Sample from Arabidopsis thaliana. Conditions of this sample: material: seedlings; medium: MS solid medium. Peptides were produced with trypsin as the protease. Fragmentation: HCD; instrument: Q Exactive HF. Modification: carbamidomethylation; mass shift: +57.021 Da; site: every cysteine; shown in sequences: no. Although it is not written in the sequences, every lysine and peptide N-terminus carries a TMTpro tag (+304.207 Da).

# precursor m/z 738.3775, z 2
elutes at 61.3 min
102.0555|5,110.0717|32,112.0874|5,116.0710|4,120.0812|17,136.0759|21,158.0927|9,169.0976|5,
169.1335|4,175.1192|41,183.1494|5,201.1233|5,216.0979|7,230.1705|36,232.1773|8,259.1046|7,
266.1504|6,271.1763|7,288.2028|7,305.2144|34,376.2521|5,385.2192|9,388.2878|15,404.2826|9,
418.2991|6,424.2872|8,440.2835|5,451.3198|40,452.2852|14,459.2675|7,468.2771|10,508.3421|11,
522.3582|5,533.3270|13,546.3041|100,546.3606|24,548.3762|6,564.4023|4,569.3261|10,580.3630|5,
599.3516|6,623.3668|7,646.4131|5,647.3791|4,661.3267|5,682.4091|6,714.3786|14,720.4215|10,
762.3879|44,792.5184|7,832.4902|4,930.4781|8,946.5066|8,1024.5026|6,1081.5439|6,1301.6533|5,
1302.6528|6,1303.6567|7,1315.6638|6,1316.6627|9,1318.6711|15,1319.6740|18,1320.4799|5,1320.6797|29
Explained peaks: 112.09 imm(R-17), 120.08 imm(F), 158.09 y1-17, 175.12 y1, 259.10 int(SGN), 271.18 y2-17, 288.20 y2, 305.21 cleaved tag, 385.22 y3-17, 424.29 a1, 452.29 b1, 459.27 y4, 546.30 y5, 599.35 b2, 661.33 y6, 714.38 b3
Assignment: FFDTDSGNIR
Estimated probability: 0.99
PTMs: only the fixed ones
Matched intensity: 36%
Backbone bonds with an ion: 8 of 9
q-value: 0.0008
Precursor neutral mass: 1474.740 Da
Residues whose order the peaks leave open: G7-N8